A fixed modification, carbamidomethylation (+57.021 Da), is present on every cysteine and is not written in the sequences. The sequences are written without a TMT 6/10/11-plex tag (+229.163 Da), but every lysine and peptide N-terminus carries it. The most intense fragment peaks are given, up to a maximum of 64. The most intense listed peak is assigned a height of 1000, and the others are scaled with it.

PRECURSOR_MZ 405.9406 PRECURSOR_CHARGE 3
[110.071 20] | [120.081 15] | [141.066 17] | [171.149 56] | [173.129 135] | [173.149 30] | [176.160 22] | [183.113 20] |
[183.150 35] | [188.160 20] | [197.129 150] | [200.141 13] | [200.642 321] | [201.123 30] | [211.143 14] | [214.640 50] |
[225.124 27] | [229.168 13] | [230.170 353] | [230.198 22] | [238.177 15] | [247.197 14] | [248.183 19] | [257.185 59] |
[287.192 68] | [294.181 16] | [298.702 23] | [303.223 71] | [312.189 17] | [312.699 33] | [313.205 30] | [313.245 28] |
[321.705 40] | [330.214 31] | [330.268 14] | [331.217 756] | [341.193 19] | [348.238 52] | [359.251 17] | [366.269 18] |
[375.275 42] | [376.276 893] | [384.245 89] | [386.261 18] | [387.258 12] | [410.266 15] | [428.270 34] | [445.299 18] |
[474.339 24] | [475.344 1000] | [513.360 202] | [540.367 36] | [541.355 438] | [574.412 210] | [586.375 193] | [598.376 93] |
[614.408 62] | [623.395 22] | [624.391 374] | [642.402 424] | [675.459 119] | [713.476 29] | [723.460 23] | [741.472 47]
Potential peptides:
1) TPITVVK (prob. 99%)
Calculated monoisotopic mass: 1214.8004 Da | Mass error: -0.4 ppm | Explained intensity: 75% | Bonds covered: 6 of 6 | Measured neutral mass: 1214.800 Da
What each peak is:
- internal TV-CO, 173.13
- internal TV-H2O, 183.11
- internal PI-CO, 183.15
- internal TV, 201.12
- internal PI, 211.14
- tag ion, 230.17
- y(2)(2+), 238.18
- internal PIT-H2O, 294.18
- a(1), 303.22
- internal PIT, 312.19
- b(1), 331.22
- y(1)-NH3, 359.25
- y(1), 376.28
- y(5)-NH3(2+), 386.26
- b(2), 428.27
- y(2), 475.34
- a(3), 513.36
- b(3), 541.36
- y(3), 574.41
- a(4), 614.41
- b(4)-H2O, 624.39
- b(4), 642.40
- y(4), 675.46
- a(5), 713.48
- b(5)-H2O, 723.46
- b(5), 741.47

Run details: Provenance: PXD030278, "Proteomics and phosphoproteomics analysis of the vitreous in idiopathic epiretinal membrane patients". Organism(s): Homo sapiens. Recorded for this sample: material: vitreous humor. Peptides were produced with trypsin as the protease. MS instrument: Orbitrap Exploris 480 | fragmentation: HCD.